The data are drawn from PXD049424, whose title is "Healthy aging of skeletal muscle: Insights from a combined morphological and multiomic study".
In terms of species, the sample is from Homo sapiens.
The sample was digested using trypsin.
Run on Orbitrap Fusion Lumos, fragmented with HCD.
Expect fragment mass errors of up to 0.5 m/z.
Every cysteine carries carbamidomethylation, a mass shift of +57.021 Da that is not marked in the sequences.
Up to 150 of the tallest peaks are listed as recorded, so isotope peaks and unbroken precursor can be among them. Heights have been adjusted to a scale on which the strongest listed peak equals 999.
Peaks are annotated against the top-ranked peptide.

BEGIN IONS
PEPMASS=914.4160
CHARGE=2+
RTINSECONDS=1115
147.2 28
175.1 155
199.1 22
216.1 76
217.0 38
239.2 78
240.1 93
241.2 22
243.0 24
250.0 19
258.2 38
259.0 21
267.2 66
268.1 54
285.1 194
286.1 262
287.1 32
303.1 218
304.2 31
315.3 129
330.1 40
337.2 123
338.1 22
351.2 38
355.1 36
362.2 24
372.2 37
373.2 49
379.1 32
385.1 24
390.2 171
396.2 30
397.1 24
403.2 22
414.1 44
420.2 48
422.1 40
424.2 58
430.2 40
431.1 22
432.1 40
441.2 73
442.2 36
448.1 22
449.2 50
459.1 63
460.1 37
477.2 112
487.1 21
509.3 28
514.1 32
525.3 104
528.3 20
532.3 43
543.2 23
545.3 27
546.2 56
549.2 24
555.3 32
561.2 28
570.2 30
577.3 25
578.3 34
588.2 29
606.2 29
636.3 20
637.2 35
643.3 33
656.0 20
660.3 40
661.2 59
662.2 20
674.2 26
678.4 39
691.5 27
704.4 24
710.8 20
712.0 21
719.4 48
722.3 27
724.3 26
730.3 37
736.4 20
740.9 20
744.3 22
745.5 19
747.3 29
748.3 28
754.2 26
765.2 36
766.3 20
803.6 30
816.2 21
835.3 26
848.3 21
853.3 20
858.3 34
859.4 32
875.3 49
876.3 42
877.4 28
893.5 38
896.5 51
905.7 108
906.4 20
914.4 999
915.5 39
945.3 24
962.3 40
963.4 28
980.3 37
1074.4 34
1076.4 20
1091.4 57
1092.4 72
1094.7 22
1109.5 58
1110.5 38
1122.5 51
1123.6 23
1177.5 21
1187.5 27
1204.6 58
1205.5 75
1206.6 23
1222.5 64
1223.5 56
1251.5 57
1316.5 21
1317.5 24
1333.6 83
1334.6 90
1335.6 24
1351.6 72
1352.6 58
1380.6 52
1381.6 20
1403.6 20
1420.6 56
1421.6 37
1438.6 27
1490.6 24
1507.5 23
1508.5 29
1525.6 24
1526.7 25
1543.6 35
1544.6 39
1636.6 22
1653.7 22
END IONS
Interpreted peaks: {"175.1": "y1", "239.2": "b2-H2O", "240.1": "b2-NH3", "285.1": "y2-H2O", "286.1": "y2-NH3", "303.1": "y2", "373.2": "y3-NH3", "390.2": "y3", "403.2": "b3-NH3", "420.2": "b3", "477.2": "y4", "549.2": "b4", "588.2": "y5-H2O", "606.2": "y5", "660.3": "b5-H2O", "661.2": "b5-NH3", "662.2": "b5-NH3 13C", "678.4": "b5", "710.8": "b12-H2O²⁺", "719.4": "y6", "747.3": "b6-H2O", "765.2": "b6", "766.3": "b6 13C", "848.3": "y7", "875.3": "b7-H2O", "893.5": "b7", "905.7": "parent-H2O²⁺", "980.3": "b8", "1091.4": "b9-H2O", "1092.4": "b9-NH3", "1109.5": "b9", "1110.5": "b9 13C", "1204.6": "b10-H2O", "1205.5": "b10-NH3", "1206.6": "b10-NH3 13C", "1222.5": "b10", "1223.5": "b10 13C", "1333.6": "b11-H2O", "1334.6": "b11-NH3", "1335.6": "b11-NH3 13C", "1351.6": "b11", "1352.6": "b11 13C", "1420.6": "b12-H2O", "1438.6": "b12", "1525.6": "b13", "1526.7": "b13 13C", "1653.7": "b14"}
Interpretation: QKYEESQSELESSQK[+27.9949]
Confidence in the match: fairly confident
Modified residues: formylation on K15
Mass error: +0.2 ppm
Matched intensity: 40%
Backbone bonds with an ion: 12 of 14
Precursor neutral mass: 1826.817 Da
Residues whose order the peaks leave open: Q1-Y3